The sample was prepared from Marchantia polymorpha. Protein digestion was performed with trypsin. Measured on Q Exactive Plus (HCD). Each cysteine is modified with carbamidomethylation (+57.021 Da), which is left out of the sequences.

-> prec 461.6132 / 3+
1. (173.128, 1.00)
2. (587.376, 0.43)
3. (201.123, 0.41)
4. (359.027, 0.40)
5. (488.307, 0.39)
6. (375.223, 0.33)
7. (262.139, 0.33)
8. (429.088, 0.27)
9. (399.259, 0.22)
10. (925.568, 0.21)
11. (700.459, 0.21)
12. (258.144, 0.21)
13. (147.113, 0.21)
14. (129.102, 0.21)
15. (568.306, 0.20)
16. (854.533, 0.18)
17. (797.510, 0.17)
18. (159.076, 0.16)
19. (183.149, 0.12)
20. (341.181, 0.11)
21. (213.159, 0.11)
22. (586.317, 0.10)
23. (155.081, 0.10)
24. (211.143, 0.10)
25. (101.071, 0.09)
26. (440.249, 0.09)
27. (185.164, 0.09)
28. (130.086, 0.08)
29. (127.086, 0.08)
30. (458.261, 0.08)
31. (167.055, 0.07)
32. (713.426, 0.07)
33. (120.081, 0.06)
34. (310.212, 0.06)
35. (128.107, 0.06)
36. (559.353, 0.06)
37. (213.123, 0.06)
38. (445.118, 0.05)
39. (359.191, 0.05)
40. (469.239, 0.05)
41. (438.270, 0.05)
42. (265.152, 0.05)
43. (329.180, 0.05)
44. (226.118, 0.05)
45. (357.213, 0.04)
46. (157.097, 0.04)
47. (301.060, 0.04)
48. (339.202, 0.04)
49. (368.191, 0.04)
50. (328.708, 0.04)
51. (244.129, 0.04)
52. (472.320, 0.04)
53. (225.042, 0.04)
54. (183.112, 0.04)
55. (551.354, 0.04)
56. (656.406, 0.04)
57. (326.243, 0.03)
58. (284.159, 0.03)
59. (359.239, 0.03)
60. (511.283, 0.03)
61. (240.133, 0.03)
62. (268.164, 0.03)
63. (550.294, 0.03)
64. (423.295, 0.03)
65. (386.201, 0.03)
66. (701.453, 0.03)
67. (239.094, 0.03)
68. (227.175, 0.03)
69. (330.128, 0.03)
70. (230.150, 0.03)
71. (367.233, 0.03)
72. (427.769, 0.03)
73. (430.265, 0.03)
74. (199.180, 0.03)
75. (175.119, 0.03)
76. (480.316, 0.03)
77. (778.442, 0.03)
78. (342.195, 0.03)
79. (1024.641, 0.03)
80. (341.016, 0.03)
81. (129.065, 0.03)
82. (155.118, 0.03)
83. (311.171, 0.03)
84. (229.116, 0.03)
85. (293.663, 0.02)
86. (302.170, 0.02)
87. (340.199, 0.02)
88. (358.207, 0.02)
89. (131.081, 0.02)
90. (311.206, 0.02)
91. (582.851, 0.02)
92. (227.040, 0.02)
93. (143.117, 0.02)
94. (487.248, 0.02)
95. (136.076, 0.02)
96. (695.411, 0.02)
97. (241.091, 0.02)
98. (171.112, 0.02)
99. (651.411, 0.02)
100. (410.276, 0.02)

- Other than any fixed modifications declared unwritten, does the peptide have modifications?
  No, none to report.

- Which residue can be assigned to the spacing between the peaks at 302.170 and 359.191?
  Observed difference: 57.021. Matching residue: glycine (G). Residue mass: 57.021.

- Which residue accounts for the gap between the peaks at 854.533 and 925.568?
  Difference 71.035, in line with alanine (A) (residue mass 71.037).

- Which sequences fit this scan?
  1) TVTGVAGPLVILDK, secure

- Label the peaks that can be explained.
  [(173.13, "a2"), (587.38, "y5"), (201.12, "b2"), (488.31, "y4"), (375.22, "y3"), (262.14, "y2"), (399.26, "y7++"), (925.57, "y9"), (700.46, "y6"), (258.14, "int. VTG"), (147.11, "y1"), (129.10, "y1-H2O"), (568.31, "b7-H2O"), (854.53, "y8"), (797.51, "y7"), (159.08, "int. TG"), (183.15, "int. PL-CO"), (341.18, "b4-H2O"), (213.16, "int. LV"), (586.32, "b7"), (155.08, "int. GP"), (211.14, "int. PL"), (101.07, "int. AG-CO"), (440.25, "b5-H2O"), (185.16, "int. LV-CO"), (130.09, "y1-NH3"), (127.09, "int. GP-CO"), (458.26, "b5"), (310.21, "int. PLV"), (359.19, "b4"), (329.18, "int. TGVA"), (226.12, "int. AGP"), (357.21, "y3-H2O"), (157.10, "int. GV"), (339.20, "int. AGPL"), (244.13, "y2-H2O"), (183.11, "b2-H2O"), (326.24, "int. LVI"), (284.16, "b3-H2O"), (511.28, "b6-H2O"), (240.13, "int. VTG-H2O"), (268.16, "int. GPL"), (423.30, "int. PLVI"), (227.18, "int. IL"), (367.23, "int. GPLV"), (427.77, "y8++"), (430.27, "a5"), (199.18, "int. IL-CO"), (778.44, "b9-H2O"), (1024.64, "y10"), (129.07, "int. AG"), (229.12, "int. LD"), (302.17, "b3"), (131.08, "int. TG-CO"), (582.85, "y12-H2O++"), (143.12, "int. VA-CO"), (171.11, "int. VA")]